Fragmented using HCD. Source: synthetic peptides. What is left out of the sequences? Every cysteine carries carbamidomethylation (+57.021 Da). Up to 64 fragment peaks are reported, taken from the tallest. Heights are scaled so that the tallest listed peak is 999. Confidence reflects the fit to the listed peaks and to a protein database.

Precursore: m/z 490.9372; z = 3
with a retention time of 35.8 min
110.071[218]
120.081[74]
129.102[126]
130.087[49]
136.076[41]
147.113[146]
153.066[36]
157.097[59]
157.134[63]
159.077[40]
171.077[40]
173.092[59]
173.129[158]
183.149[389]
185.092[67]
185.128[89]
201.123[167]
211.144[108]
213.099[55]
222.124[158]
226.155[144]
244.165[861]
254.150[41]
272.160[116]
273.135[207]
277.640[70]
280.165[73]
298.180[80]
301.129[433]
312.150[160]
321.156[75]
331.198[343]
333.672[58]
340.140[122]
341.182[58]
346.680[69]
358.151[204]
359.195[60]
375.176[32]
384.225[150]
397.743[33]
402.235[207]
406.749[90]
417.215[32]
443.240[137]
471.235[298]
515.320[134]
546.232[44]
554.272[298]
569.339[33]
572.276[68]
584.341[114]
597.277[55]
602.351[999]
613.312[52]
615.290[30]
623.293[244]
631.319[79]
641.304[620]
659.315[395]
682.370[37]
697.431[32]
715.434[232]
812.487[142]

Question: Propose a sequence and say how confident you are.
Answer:
1) HYGITSPISLASPK | confident, 99%

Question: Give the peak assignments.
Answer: 110.071: immonium H, 129.102: y1-H2O, 130.087: y1-NH3, 136.076: immonium Y, 147.113: y1, 157.097: y3-H2O++, 157.134: int(LA-CO), 159.077: int(AS), 173.129: int(IS-CO), 183.149: int(PI-CO), 185.092: int(SP), 185.128: int(LA), 201.123: int(IS), 211.144: int(PI), 226.155: y2-H2O, 244.165: y2, 254.150: int(GIT-H2O), 272.160: int(GIT), 273.135: a2, 277.640: b5-H2O++, 301.129: b2, 321.156: b6-H2O++, 331.198: y3, 340.140: b3-H2O, 358.151: b3, 359.195: int(GITS), 384.225: y4-H2O, 397.743: y8-H2O++, 402.235: y4, 406.749: y8++, 443.240: a4, 471.235: b4, 515.320: y5, 554.272: b5-H2O, 584.341: y6-H2O, 602.351: y6, 631.319: a6, 641.304: b6-H2O, 659.315: b6, 697.431: y7-H2O, 715.434: y7, 812.487: y8

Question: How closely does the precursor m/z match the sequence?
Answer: Calc. m/z 490.9366, error +1.3 ppm.